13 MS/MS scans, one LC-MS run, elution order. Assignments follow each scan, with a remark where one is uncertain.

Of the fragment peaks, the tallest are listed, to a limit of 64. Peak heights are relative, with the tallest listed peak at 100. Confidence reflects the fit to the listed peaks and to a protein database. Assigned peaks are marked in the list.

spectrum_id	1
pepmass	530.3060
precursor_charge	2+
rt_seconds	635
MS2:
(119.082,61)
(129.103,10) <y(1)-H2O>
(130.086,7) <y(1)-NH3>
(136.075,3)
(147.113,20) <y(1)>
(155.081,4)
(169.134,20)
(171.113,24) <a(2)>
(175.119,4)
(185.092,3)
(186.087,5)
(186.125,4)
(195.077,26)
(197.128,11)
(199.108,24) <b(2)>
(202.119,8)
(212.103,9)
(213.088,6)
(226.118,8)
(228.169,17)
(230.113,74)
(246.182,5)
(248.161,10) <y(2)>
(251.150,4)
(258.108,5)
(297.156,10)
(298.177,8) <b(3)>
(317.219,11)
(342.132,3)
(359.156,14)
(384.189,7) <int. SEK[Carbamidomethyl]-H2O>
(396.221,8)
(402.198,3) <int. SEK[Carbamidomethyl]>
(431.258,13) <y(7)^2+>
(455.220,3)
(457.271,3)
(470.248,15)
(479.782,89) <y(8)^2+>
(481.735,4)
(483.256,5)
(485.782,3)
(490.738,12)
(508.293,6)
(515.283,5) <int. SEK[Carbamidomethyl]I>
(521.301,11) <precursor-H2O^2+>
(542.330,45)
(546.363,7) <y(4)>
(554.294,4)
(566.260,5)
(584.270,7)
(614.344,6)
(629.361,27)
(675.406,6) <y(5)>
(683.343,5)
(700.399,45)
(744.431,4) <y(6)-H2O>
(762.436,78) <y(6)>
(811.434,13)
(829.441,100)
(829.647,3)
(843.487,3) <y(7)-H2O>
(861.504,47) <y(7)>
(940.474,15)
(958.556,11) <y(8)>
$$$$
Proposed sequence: TPVSEK[Carbamidomethyl]ITK
Match probability: 75%

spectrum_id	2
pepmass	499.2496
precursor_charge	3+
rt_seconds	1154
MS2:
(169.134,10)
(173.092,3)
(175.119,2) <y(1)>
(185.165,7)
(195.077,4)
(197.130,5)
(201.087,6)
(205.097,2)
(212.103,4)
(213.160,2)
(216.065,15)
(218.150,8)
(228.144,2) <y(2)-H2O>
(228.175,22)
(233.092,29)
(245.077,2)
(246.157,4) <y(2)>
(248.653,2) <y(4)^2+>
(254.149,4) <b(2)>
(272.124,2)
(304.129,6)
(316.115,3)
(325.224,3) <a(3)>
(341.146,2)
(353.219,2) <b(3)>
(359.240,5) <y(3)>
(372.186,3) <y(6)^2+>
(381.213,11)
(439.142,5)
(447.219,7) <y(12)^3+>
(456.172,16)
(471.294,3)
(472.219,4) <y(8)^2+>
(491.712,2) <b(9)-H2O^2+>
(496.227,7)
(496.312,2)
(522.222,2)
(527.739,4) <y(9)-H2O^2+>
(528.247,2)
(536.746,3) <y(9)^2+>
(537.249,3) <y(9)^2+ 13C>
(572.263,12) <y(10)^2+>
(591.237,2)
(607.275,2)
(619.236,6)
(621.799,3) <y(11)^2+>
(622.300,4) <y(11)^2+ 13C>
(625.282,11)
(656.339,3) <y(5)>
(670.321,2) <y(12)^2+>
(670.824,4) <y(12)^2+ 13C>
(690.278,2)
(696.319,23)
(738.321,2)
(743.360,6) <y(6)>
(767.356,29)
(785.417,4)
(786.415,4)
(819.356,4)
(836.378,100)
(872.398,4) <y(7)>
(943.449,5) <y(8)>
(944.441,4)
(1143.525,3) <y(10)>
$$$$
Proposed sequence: [Formyl]-KPVAEAESC[Carbamidomethyl]HLAR
Match probability: 55%
Not ruled out: K[Formyl]PVAEAESC[Carbamidomethyl]HLAR 30%

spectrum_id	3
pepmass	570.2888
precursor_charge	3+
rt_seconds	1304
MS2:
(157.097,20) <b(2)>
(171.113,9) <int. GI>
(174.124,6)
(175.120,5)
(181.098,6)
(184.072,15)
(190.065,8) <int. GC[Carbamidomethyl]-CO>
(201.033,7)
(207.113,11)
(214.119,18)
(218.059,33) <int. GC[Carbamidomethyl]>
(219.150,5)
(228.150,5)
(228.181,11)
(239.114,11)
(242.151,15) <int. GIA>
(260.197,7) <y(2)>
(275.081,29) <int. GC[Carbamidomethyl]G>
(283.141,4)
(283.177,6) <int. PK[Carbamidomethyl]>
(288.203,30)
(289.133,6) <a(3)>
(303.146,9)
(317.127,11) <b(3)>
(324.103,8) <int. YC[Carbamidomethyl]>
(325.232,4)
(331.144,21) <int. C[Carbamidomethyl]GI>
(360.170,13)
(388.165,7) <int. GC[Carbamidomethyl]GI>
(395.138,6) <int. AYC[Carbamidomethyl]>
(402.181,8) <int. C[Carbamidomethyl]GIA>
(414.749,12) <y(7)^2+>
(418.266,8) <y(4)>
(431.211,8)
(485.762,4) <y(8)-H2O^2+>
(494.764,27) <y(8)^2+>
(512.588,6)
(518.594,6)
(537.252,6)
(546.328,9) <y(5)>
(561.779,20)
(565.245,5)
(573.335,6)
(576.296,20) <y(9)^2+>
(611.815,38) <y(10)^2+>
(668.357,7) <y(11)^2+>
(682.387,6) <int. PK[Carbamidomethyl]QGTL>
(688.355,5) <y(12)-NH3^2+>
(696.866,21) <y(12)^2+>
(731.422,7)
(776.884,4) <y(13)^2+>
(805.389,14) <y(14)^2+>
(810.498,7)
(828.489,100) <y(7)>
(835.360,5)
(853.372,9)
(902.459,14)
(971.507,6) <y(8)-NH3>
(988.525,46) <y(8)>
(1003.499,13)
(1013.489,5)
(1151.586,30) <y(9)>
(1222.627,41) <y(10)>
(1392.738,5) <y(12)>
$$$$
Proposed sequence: VGC[Carbamidomethyl]GIAYC[Carbamidomethyl]PK[Carbamidomethyl]QGTLK
Match probability: 75%

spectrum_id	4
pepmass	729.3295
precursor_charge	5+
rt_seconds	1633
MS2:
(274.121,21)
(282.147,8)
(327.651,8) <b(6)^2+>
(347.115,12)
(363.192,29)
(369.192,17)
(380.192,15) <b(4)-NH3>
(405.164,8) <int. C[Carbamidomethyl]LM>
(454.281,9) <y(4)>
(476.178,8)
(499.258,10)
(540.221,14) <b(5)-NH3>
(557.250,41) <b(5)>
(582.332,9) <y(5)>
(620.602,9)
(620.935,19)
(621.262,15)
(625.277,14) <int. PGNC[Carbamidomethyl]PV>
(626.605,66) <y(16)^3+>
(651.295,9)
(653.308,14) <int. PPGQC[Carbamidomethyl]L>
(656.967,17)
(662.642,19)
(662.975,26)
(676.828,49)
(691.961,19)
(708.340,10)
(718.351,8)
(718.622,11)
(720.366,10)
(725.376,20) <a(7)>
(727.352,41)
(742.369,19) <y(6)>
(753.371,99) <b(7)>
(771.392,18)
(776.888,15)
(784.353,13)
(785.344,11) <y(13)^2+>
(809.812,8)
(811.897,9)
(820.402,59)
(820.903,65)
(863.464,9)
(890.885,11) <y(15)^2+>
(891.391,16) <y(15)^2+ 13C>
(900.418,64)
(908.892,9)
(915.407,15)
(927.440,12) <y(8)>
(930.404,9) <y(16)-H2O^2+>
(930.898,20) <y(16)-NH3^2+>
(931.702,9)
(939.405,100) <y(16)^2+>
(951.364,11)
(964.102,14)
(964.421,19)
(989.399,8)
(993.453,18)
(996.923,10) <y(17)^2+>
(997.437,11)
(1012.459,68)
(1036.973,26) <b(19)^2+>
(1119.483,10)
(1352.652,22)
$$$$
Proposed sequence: KPGNC[Carbamidomethyl]PVPPGQC[Carbamidomethyl]LMLDPPNHC[Carbamidomethyl]ETDGQC[Carbamidomethyl]QGHLK picked at isotope +1
Match probability: 90%
Intensity explained: 39%; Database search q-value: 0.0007

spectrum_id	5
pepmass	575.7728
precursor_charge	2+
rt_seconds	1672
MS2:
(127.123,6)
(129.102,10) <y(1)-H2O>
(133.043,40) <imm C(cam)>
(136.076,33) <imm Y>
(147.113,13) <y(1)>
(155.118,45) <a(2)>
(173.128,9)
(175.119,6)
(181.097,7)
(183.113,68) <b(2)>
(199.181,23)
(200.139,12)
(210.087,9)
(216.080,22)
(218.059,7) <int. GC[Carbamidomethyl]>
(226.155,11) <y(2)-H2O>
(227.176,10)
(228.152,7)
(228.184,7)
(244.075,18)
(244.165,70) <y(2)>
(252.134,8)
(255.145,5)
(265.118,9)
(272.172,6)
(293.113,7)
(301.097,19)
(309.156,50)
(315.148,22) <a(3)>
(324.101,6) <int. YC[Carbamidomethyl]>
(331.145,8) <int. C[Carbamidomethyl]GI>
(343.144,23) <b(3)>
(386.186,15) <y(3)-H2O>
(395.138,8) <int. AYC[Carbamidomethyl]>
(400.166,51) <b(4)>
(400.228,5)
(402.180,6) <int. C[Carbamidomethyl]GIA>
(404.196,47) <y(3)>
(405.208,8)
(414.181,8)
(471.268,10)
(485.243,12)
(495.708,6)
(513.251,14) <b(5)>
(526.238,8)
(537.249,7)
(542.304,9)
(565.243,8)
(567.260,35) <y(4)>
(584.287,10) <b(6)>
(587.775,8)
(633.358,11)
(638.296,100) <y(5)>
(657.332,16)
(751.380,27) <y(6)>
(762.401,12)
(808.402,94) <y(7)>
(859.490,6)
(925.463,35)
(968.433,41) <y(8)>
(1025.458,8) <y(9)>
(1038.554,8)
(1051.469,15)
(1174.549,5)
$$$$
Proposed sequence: [Delta:H(2)C(2)]-VGC[Carbamidomethyl]GIAYC[Carbamidomethyl]PK
Match probability: 80%

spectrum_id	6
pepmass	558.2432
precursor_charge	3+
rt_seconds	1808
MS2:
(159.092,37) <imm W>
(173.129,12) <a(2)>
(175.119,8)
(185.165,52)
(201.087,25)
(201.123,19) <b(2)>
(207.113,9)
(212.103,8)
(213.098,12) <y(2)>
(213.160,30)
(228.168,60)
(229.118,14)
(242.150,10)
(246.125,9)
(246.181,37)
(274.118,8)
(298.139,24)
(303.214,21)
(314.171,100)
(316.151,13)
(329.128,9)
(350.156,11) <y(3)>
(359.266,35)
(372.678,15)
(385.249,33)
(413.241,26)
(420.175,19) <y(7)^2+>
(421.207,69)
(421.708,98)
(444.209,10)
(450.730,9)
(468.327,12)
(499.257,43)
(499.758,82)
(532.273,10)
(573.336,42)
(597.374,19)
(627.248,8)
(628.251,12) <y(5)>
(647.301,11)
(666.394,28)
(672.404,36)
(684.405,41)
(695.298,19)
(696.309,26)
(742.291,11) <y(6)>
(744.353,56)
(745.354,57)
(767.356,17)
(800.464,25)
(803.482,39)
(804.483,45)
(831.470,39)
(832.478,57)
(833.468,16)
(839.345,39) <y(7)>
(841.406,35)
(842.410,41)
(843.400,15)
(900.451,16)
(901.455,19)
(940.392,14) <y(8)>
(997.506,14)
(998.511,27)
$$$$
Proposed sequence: ISWC[Carbamidomethyl]SVTPNYDHHG
Match probability: 90%
Intensity explained: 10%; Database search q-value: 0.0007; Cleavage: one end was not made by the enzyme

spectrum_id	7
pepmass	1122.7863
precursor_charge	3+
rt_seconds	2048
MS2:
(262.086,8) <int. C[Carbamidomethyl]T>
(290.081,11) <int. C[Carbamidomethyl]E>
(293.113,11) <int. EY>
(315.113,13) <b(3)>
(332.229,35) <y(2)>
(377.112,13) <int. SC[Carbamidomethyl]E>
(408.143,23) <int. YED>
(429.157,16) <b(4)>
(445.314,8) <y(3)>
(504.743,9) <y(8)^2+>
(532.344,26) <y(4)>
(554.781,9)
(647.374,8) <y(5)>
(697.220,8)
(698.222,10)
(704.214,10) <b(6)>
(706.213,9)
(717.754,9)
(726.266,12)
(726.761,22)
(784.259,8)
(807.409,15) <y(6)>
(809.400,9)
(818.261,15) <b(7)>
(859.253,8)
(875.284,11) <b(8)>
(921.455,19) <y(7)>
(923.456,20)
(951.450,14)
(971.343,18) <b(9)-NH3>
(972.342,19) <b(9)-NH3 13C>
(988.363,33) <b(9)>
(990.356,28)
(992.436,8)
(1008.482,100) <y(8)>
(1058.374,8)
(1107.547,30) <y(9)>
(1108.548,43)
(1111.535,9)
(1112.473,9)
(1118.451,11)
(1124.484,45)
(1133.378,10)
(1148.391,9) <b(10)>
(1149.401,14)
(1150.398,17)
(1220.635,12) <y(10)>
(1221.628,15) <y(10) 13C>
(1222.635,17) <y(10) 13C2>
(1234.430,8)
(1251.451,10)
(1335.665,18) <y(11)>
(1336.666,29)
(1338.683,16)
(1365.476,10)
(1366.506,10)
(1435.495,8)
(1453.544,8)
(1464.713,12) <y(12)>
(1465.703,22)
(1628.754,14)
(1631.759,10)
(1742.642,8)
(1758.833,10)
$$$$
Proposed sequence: C[Carbamidomethyl]PGNC[Carbamidomethyl]DNGLC[Carbamidomethyl]TNSC[Carbamidomethyl]EYEDLVSNC[Carbamidomethyl]DSLK[Carbamidomethyl]K
Match probability: 70%

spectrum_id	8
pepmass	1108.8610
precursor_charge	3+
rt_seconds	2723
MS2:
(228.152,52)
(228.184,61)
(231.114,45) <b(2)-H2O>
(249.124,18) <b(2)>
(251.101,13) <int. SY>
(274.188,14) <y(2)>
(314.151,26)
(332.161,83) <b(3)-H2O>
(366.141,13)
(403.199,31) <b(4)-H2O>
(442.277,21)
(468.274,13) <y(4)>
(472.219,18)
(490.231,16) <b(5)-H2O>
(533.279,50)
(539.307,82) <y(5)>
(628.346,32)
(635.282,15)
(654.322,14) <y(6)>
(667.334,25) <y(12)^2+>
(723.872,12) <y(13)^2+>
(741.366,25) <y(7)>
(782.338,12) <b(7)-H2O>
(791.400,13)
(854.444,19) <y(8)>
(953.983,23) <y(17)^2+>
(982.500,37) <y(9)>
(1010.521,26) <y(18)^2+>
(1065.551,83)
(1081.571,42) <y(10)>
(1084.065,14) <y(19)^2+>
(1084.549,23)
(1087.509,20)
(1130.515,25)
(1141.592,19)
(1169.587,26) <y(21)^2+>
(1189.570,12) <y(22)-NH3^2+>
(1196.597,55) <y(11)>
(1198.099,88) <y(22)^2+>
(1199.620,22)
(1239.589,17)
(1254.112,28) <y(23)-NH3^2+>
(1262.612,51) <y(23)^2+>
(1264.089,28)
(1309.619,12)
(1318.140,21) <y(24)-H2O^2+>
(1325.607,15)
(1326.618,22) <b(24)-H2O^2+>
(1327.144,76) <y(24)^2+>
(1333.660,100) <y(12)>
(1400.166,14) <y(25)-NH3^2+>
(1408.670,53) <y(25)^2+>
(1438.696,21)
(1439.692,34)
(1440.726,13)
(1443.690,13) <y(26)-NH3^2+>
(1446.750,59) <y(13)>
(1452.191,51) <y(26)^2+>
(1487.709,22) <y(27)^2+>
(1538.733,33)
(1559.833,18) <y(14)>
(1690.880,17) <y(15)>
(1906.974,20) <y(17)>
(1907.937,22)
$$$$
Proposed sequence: FTTASYEEGGNFISEMIIHDVQLSDAGHVR picked at isotope +1
Match probability: 99%
Intensity explained: 65%; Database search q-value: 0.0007

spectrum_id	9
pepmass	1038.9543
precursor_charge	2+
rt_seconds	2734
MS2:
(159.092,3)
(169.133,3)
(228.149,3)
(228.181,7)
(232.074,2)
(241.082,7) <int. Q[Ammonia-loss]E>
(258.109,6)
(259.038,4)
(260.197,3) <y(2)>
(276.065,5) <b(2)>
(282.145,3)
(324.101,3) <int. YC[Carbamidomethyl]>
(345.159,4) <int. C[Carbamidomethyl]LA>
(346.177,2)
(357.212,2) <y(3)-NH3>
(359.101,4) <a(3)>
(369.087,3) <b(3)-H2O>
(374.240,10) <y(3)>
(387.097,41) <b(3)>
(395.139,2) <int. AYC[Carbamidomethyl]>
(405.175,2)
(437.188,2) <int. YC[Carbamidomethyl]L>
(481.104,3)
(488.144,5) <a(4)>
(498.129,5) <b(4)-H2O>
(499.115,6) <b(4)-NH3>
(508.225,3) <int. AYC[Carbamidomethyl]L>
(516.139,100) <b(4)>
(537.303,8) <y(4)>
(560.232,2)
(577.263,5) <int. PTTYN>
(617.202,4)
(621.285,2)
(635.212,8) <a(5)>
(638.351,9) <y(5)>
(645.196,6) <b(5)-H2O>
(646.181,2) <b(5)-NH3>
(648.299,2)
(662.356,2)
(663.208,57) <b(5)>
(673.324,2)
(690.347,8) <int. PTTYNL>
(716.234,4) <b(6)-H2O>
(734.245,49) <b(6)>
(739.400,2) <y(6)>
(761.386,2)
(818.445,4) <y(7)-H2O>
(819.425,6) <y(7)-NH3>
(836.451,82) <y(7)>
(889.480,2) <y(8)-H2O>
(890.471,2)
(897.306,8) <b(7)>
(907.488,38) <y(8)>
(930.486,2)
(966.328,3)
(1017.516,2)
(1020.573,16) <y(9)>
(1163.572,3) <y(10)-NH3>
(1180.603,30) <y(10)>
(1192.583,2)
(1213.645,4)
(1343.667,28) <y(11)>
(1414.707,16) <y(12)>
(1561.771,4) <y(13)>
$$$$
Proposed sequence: C[Carbamidomethyl]DQ[Ammonia-loss]EFAYC[Carbamidomethyl]LAPTTYNLK
Match probability: 75%

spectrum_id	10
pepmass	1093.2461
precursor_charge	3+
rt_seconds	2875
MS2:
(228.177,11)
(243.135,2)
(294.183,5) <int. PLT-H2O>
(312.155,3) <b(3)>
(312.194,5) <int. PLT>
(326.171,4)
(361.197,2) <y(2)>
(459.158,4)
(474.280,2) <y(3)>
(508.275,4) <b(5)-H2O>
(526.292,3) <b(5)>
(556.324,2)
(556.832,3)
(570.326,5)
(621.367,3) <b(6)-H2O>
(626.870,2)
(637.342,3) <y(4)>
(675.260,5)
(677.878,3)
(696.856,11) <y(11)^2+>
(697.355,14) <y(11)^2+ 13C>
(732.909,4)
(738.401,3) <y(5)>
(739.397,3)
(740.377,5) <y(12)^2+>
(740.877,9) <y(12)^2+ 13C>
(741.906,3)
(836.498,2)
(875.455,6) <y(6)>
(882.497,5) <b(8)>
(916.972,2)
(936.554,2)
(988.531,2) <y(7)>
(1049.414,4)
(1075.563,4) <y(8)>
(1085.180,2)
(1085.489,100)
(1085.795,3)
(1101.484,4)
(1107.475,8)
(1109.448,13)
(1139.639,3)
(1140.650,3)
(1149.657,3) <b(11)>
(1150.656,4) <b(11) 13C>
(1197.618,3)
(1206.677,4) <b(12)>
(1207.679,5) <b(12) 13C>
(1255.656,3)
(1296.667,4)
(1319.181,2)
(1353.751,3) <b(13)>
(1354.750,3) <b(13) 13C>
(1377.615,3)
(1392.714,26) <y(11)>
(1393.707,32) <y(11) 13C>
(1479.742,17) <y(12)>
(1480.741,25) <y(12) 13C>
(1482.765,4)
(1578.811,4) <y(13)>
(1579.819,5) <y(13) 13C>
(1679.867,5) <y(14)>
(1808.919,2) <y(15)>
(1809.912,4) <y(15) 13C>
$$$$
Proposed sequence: DVPLTIKDPAVGFLETVSPGYSIHTYLWR picked at isotope +3
Match probability: 99%
Intensity explained: 51%; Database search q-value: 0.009

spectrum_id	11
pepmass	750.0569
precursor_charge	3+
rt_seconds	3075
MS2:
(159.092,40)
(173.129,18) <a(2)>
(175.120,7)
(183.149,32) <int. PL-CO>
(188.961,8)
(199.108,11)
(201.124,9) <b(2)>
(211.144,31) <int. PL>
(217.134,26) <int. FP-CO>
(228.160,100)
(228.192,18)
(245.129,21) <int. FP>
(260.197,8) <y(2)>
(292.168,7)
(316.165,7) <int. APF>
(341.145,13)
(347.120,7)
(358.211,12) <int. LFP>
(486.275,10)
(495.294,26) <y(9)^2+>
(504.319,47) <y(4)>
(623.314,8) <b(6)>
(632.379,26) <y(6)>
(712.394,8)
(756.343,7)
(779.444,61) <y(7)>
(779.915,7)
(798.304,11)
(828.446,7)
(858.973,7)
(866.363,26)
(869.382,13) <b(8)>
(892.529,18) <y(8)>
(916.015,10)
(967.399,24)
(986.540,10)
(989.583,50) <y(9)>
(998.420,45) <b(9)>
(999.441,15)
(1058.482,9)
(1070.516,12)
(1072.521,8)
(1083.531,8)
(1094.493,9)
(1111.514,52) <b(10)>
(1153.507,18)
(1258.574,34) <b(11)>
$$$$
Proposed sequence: TVIGDHMDELFPLFGAPFLK picked at isotope +1
Match probability: 99%
Intensity explained: 57%; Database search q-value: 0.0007

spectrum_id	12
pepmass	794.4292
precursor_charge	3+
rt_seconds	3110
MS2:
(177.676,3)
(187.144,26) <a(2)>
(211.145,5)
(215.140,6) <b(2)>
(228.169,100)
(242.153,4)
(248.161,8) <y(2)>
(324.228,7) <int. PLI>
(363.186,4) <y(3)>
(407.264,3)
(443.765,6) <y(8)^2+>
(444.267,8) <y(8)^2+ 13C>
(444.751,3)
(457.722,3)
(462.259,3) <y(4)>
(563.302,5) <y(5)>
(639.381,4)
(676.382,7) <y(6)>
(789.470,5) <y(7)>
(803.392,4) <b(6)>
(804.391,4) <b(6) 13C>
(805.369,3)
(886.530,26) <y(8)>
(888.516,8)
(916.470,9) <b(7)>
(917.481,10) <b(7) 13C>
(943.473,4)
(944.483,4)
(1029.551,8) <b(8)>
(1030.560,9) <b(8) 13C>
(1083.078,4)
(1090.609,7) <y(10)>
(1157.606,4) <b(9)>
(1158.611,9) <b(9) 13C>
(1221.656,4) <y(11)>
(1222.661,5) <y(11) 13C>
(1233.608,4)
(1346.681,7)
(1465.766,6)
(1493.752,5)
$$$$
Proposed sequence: TIMDRWILQMGFPLITVDTK picked at isotope +3
Match probability: 99%
Intensity explained: 52%; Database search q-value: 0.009

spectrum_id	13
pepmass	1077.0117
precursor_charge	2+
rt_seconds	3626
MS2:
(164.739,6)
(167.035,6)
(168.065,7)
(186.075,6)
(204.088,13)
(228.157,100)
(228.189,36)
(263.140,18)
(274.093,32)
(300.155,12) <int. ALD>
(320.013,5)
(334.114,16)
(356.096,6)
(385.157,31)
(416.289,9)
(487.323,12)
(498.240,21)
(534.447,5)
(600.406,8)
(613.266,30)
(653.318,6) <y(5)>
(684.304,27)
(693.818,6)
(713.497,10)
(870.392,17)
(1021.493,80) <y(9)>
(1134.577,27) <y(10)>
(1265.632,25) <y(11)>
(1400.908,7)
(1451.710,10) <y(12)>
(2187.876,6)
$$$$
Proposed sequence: C[Carbamidomethyl]GIALDAWMLPVGDEVYSR picked at isotope +1
Match probability: 90%
Intensity explained: 27%; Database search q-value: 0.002

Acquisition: Sample origin: Equus caballus. Paired proteomic comparison of seminal plasma and spermatozoa fractions obtained from the same ejaculates of adult stallions. The aim is to compare abundance-based functional specialization between the two semen compartments. Sample conditions: material: seminal plasma. The digestion used trypsin. Measured on Q Exactive HF (HCD).